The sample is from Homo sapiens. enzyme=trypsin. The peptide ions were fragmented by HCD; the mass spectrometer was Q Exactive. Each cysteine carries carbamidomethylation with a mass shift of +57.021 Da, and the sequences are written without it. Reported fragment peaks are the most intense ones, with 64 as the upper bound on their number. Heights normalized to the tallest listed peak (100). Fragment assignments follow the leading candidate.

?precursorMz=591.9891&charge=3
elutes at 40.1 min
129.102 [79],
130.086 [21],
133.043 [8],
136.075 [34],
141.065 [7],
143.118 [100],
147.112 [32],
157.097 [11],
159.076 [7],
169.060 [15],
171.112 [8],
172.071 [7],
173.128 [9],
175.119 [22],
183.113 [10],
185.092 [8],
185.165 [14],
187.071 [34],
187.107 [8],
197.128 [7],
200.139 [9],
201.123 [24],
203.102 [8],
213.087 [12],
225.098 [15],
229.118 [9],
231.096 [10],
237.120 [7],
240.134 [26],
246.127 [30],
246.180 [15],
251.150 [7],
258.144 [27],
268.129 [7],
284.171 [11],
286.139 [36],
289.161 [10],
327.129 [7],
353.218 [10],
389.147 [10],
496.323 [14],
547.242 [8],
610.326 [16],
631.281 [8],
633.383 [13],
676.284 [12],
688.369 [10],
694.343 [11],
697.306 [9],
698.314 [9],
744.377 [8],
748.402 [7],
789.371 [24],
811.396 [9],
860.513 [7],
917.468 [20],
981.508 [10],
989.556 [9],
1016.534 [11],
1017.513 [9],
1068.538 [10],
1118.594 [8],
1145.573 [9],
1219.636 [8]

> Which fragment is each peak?
y1 (147.11), y2 (246.18), y4 (496.32), y5 (633.38), y7 (860.51), y8 (989.56), y9 (1118.59), y10 (1219.64), y10++ (610.33), y12++ (688.37), b2 (187.07), b3 (286.14), y1-H2O (129.10), y1-NH3 (130.09), b2-H2O (169.06), b3-H2O (268.13), a2 (159.08), a3 (258.14)

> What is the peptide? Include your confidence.
  EGVIGVTEEQVHHIVK (prob. 0.99)

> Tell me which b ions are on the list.
b2 and b3.